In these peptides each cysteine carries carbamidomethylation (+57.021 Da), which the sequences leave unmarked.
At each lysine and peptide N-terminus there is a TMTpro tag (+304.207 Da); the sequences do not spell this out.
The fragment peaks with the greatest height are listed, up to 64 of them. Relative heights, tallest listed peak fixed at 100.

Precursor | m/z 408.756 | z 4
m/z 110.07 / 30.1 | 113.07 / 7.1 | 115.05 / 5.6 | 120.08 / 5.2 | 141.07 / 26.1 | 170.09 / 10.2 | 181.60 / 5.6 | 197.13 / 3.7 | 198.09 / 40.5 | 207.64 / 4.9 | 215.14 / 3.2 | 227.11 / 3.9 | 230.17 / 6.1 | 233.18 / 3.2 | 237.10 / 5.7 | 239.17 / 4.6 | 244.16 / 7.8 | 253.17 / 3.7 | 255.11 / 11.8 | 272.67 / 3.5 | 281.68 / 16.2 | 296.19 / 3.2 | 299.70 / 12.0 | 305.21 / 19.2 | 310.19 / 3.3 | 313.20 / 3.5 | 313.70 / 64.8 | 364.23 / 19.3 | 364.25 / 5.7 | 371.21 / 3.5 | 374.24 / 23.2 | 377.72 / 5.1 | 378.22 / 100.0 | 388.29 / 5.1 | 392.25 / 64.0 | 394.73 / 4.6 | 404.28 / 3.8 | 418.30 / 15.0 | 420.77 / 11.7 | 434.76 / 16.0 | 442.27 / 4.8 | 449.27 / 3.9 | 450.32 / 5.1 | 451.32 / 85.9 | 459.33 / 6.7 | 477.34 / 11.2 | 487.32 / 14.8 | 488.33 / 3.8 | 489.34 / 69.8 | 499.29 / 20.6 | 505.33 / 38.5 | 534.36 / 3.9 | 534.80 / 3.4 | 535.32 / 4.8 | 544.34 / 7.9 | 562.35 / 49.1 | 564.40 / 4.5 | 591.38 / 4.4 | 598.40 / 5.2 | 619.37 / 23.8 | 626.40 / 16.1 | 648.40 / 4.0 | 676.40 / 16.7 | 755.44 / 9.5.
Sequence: LAHEIEALK
Match confidence: 0.99
Modifications: only the fixed ones; Formula: C62[13C]14H128N14[15N]4O20; Bond coverage: 8 of 8; Source protein: Nardilysin (Nrdc, Q8BHG1); Residues: 1064-1072; Species: Mus musculus
Fragment assignments: {"378.22": "b_4++", "451.32": "y_1", "489.34": "b_2", "313.70": "b_3++", "110.07": "imm H", "374.24": "y_4-NH3++", "499.29": "b_6++", "305.21": "intact tag", "626.40": "b_3", "434.76": "b_5++", "418.30": "b_1", "755.44": "b_4", "598.40": "a_3", "564.40": "y_2", "534.80": "b_7++"}

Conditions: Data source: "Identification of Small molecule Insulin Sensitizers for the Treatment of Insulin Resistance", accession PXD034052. Sample species: Mus musculus. The study develops a luminescence-based high-throughput assay for GLUT4 translocation and identifies a small-molecule insulin sensitizer that acts through Unc119 proteins, independently of PPAR. Proteomics samples were TMTpro 16-plex labelled, pooled and fractionated, so each run holds a mix of conditions. Sample conditions: multiplex: pooled TMTpro-16plex channels of mixed experimental conditions. Protease for the digest: trypsin. Recorded with HCD fragmentation (instrument: Orbitrap Eclipse).